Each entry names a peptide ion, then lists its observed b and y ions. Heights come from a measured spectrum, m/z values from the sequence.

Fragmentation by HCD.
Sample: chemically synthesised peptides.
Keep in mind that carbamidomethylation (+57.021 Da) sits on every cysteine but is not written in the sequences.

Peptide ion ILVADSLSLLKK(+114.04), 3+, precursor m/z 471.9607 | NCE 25
227.175:87 "b2", 251.671:1 "y3^2+", 261.156:18 "y1", 308.213:5 "y4^2+", 326.244:10 "b3", 351.729:6 "y5^2+",
389.251:24 "y2", 397.281:3 "b4", 408.271:2 "y6^2+", 451.787:2 "y7^2+", 502.335:42 "y3", 509.301:8 "y8^2+",
512.308:2 "b5", 544.819:21 "y9^2+", 594.353:64 "y10^2+", 599.340:14 "b6", 615.419:32 "y4", 650.895:24 "y11^2+",
702.451:100 "y5", 712.424:2 "b7", 799.456:6 "b8", 815.535:14 "y6", 902.567:14 "y7", 1017.594:24 "y8",
1088.631:15 "y9"

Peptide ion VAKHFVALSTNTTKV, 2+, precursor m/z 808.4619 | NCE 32
171.113:7 "b2", 246.181:67 "y2", 299.208:16 "b3", 347.229:25 "y3", 436.267:29 "b4", 448.277:14 "y4",
562.320:18 "y5", 583.335:82 "b5", 584.827:8 "b11^2+", 635.351:8 "b12^2+", 659.362:71 "y12^2+", 663.367:21 "y6",
682.404:51 "b6", 685.875:10 "b13^2+", 723.409:37 "y13^2+", 749.922:27 "b14^2+", 750.399:59 "y7", 753.441:36 "b7",
758.928:33 "y14^2+", 863.483:24 "y8", 866.525:39 "b8", 934.520:74 "y9", 953.557:18 "b9", 1033.589:82 "y10",
1054.604:7 "b10", 1168.647:12 "b11", 1180.657:100 "y11", 1269.695:11 "b12", 1317.716:63 "y12", 1370.743:12 "b13"

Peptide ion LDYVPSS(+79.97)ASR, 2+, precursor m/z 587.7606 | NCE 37
175.119:40 "y1", 229.118:100 "b2", 262.151:7 "y2", 333.188:19 "y3", 342.639:32 "y6^2+", 392.182:55 "b3",
500.186:4 "y4", 531.219:5 "y9^2+", 588.303:9 "b5", 684.271:52 "y6"

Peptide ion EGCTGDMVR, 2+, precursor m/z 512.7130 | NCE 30
175.119:23 "y1", 187.071:3 "b2", 274.187:13 "y2", 339.666:1 "y6^2+", 347.102:8 "b3", 405.228:30 "y3",
419.681:10 "y7^2+", 520.255:24 "y4", 577.276:100 "y5", 678.324:86 "y6", 838.355:12 "y7", 895.376:8 "y8"

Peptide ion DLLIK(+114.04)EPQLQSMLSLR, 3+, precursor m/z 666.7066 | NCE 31
175.119:18 "y1", 229.118:100 "b2", 288.203:7 "y2", 342.202:72 "b3", 375.235:17 "y3", 455.286:15 "b4",
488.319:22 "y4", 586.826:36 "y10^2+", 619.360:19 "y5", 706.392:75 "y6", 772.417:54 "y12^2+", 828.959:30 "y13^2+",
834.450:53 "y7", 885.501:14 "y14^2+", 947.534:26 "y8", 1172.646:83 "y10", 1301.688:19 "y11"

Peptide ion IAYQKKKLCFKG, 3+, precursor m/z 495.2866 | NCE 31
185.128:13 "b2", 204.134:9 "y2", 351.203:3 "y3", 430.771:2 "b7^2+", 440.757:1 "y7^2+", 504.805:8 "y8^2+",
511.233:7 "y4", 568.834:9 "y9^2+", 624.317:7 "y5", 640.863:3 "b10^2+", 650.366:64 "y10^2+", 685.884:100 "y11^2+",
732.440:2 "b6", 752.412:9 "y6", 860.535:3 "b7", 880.507:10 "y7", 1008.602:9 "y8"

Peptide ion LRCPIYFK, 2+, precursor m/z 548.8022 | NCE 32
147.113:63 "y1", 264.142:2 "b4^2+", 270.192:8 "b2", 294.181:61 "y2", 320.684:7 "b5^2+", 402.215:9 "b6^2+",
414.210:1 "y6^2+", 430.223:12 "b3", 457.245:22 "y3", 475.749:3 "b7^2+", 492.260:3 "y7^2+", 527.276:3 "b4",
570.329:1 "y4", 640.360:67 "b5", 667.381:4 "y5", 803.423:100 "b6", 827.412:7 "y6", 950.492:41 "b7"

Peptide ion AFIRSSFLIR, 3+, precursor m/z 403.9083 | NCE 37
175.119:100 "y1", 219.113:10 "b2", 288.203:37 "y2", 401.287:37 "y3", 439.764:17 "y7^2+", 488.298:7 "b4",
496.306:88 "y8^2+", 548.355:14 "y4", 569.840:35 "y9^2+", 575.330:4 "b5", 635.388:16 "y5", 662.362:6 "b6",
722.420:42 "y6", 809.430:2 "b7"